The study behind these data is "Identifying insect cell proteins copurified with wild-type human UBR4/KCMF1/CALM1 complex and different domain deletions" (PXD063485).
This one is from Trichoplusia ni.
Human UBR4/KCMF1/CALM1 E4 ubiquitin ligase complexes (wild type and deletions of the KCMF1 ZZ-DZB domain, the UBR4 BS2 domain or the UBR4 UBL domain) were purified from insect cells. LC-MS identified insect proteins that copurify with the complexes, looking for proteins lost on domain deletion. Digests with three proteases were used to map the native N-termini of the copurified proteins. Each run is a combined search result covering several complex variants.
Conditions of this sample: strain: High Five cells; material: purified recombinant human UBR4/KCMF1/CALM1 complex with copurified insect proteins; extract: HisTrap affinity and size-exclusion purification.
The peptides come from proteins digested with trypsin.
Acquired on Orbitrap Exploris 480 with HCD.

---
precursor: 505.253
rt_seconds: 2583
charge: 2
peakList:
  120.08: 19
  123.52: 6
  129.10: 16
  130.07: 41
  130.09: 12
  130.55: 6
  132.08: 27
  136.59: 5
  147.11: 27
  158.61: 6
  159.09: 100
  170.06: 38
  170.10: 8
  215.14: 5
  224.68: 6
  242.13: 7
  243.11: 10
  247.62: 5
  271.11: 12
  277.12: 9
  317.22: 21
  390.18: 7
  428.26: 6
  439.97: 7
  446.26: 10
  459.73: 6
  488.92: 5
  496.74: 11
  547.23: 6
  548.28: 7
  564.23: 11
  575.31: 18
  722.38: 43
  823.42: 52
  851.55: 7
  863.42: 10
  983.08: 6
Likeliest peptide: WTFEEGIK
Est. probability: 0.99
Chemical formula: C48H68N10O14 | Monoisotopic mass: 1008.4916 Da | Cleavages seen: 6 of 7 | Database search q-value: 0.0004 | Neutral mass: 1008.491 Da | Order not fixed by the main ion series: G6-I7
Labelled peaks: 147.11 (y1+), 317.22 (y3+), 446.26 (y4+), 575.31 (y5+), 722.38 (y6+), 823.42 (y7+), 129.10 (y1-H2O+), 130.09 (y1-NH3+), 428.26 (y4-H2O+), 496.74 (parent-NH3++), 277.12 (int(FE)), 120.08 (imm. F), 159.09 (imm. W)